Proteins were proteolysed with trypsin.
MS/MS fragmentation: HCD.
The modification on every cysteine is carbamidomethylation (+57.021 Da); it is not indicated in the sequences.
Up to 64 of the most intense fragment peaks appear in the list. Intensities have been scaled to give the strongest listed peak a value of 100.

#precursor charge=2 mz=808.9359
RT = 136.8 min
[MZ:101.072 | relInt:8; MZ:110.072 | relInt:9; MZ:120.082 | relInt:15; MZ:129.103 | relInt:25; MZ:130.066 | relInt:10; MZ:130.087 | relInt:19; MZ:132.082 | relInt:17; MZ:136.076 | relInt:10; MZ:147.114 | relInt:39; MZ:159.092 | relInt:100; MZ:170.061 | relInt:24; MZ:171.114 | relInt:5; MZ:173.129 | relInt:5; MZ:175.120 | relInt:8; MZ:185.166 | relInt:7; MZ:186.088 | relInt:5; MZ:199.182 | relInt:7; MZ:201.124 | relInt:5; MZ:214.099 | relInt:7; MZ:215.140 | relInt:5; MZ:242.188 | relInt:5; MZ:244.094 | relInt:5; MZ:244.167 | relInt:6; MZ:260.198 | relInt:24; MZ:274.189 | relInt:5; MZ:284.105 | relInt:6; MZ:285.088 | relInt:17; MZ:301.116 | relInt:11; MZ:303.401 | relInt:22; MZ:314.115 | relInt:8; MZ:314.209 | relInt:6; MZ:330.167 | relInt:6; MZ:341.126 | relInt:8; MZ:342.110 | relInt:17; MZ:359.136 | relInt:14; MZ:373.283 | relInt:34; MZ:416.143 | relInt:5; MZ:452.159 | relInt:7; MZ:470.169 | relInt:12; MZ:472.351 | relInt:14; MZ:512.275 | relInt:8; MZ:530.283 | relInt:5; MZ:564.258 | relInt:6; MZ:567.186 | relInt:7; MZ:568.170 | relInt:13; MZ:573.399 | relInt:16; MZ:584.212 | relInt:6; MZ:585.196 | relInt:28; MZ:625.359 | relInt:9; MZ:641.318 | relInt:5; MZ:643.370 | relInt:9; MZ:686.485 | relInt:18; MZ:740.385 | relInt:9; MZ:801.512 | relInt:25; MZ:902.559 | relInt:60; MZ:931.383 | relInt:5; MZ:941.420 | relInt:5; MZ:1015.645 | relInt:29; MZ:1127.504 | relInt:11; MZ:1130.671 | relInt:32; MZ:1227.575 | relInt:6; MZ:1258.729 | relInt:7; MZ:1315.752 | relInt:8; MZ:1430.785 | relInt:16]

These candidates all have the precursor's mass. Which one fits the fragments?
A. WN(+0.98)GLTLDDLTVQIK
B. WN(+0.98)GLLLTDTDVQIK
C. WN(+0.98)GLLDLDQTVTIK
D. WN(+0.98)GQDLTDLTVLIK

D; WN(+0.98)GQDLTDLTVLIK. b and y ions matched to peaks: 6 for A, 6 for B, 6 for C and 15 for D.

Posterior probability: 99%
Fragment ions:
y1: 147.11
y2: 260.20
y3: 373.28
y4: 472.35
y5: 573.40
y6: 686.49
y7: 801.51
y8: 902.56
y9: 1015.65
y10: 1130.67
y11: 1258.73
y12: 1315.75
y13: 1430.79
b3: 359.14
b8: 931.38
y1-H2O: 129.10
y1-NH3: 130.09
y2-H2O: 242.19
b2-H2O: 284.11
b2-NH3: 285.09
b3-H2O: 341.13
b3-NH3: 342.11
b4-NH3: 470.17
b5-H2O: 584.21
b5-NH3: 585.20
b10-H2O: 1127.50
int TV-CO: 173.13
int GQ: 186.09
int TV: 201.12
int LT: 215.14
int QD: 244.09
int N(+0.98)GQ: 301.12
int LTV: 314.21
int DLT: 330.17
int N(+0.98)GQD: 416.14
Q immonium: 101.07
W immonium: 159.09